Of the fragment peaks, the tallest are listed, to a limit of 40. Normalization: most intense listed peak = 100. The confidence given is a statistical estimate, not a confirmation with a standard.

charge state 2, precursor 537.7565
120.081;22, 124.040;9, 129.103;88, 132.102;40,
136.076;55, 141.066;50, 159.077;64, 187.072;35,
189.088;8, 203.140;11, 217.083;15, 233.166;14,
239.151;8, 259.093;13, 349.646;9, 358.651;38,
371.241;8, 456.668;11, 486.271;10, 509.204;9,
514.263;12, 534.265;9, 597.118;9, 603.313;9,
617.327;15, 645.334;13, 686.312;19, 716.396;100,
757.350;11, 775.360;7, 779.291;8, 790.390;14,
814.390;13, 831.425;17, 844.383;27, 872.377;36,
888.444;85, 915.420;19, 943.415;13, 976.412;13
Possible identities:
#1 GEGDVREEAL (confidence 99%)
Modified residues: none | Calculated mass: 1073.4989 Da | Error: -0.4 ppm | Share of listed intensity explained: 52% | Source protein: 5-formyltetrahydrofolate cyclo-ligase (MTHFS, P49914) | Protein positions: 115-124 | Organism: Homo sapiens | Residues whose order the peaks leave open: G1-E2, R6-E8
Ions assigned:
120.081;22 <?>, 124.040;9 <?>, 129.103;88 <?>, 132.102;40 <y1>,
136.076;55 <?>, 141.066;50 <?>, 159.077;64 <a2>, 187.072;35 <b2>,
189.088;8 <?>, 203.140;11 <y2>, 217.083;15 <?>, 233.166;14 <?>,
239.151;8 <?>, 259.093;13 <EE internal>, 349.646;9 <?>, 358.651;38 <?>,
371.241;8 <?>, 456.668;11 <?>, 486.271;10 <?>, 509.204;9 <?>,
514.263;12 <VREE internal>, 534.265;9 <?>, 597.118;9 <?>, 603.313;9 <?>,
617.327;15 <y5>, 645.334;13 <?>, 686.312;19 <?>, 716.396;100 <y6>,
757.350;11 <?>, 775.360;7 <?>, 779.291;8 <?>, 790.390;14 <?>,
814.390;13 <y7-NH3>, 831.425;17 <y7>, 844.383;27 <a8>, 872.377;36 <b8>,
888.444;85 <y8>, 915.420;19 <a9>, 943.415;13 <b9>, 976.412;13 <?>

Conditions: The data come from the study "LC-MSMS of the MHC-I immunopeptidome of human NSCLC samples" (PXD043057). Biological source: Homo sapiens. The spectra come from peptides that were not subjected to protease digestion. Data were collected on orbitrap.